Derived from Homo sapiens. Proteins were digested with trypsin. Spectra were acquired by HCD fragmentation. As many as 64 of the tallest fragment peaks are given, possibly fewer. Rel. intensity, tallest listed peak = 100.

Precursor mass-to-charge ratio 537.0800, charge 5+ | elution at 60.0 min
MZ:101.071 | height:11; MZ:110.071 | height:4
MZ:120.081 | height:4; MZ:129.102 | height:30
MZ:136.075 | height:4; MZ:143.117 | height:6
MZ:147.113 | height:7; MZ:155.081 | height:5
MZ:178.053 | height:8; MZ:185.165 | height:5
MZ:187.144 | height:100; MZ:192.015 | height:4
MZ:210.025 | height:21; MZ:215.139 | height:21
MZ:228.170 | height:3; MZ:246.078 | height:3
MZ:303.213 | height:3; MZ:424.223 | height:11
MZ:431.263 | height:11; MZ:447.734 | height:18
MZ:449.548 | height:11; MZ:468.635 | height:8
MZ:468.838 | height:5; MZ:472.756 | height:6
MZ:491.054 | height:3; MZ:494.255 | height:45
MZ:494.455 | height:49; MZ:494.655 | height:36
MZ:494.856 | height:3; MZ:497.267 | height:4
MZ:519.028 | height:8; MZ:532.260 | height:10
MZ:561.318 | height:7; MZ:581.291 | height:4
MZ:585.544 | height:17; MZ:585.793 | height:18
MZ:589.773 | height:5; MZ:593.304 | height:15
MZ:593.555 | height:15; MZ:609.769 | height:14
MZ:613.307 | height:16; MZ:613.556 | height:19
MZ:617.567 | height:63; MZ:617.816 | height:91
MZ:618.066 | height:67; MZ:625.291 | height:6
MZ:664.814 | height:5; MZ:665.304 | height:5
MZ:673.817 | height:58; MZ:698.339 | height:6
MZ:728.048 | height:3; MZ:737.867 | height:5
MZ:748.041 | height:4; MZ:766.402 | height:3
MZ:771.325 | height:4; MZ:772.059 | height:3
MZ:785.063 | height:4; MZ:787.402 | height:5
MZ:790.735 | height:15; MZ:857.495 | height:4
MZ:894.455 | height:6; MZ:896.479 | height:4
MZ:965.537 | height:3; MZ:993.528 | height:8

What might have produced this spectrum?
TLPGMNRPIQVKPADSESRGEDRK [0.99]

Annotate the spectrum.
y1 +K at 147.113; y2 +R at 303.213; y7^2 at 424.223; y9^2 +SE at 532.260; y10^2 +D at 589.773; y11^2 +A at 625.291; y12^2 +P at 673.817; y12^3 at 449.548; y13^2 +K at 737.867; y14^2 +V at 787.402; y19^3 at 728.048; y21^3 +GM at 790.735; y22^5 +P at 494.255; b2 +TL at 215.139; y1-H2O at 129.102; y12-H2O^2 at 664.814; y12-NH3^2 at 665.304; a2 at 187.144; Q immonium at 101.071; y22^5 iso1 at 494.455; y22^5 iso2 at 494.655; y22^5 iso3 at 494.856